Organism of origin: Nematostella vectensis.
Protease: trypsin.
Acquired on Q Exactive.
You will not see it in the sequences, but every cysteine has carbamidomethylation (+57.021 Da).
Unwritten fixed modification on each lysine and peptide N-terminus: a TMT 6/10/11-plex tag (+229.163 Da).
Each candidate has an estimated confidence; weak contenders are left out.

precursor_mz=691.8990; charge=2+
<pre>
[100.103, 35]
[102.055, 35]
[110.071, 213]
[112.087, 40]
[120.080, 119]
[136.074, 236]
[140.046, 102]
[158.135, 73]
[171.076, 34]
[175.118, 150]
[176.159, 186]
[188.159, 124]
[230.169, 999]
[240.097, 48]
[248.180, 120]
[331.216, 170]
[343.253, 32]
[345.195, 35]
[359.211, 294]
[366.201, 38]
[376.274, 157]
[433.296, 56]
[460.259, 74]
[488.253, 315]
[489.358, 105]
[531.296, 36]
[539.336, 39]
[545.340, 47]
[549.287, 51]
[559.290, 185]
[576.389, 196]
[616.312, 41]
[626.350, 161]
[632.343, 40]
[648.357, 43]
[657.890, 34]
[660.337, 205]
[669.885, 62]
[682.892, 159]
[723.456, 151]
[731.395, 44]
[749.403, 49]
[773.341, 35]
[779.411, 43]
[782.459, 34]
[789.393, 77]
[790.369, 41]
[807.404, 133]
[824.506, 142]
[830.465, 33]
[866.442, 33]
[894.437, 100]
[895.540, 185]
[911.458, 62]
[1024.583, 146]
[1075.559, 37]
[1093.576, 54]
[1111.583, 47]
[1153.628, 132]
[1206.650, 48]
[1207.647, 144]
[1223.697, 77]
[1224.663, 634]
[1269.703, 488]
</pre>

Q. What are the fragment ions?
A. 489.358: y2 +KL | 576.389: y3 +S | 723.456: y4 +F | 824.506: y5 +T | 895.540: y6 +A | 1024.583: y7 +E | 359.211: b1 +E | 488.253: b2 +E | 559.290: b3 +A | 660.337: b4 +T | 807.404: b5 +F | 894.437: b6 +S | 626.350: b7(2+) +K | 789.393: b5-18 | 331.216: a1 | 460.259: a2 | 531.296: a3 | 632.343: a4 | 779.411: a5 | 866.442: a6 | 682.892: precursor-18(2+) | 102.055: immonium E | 120.080: immonium F | 230.169: tag ion

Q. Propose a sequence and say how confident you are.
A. EEATFSKL [99%]

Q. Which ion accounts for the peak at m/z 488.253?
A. m/z 488.253 is labelled b2, which refers to the first 2 residues (EE), charge 1+.

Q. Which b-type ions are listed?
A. b1, b2, b3, b4, b5, b6 and b7.

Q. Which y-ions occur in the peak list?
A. y2, y3, y4, y5, y6 and y7.

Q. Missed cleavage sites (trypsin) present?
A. 1, on the C-terminal side of K7.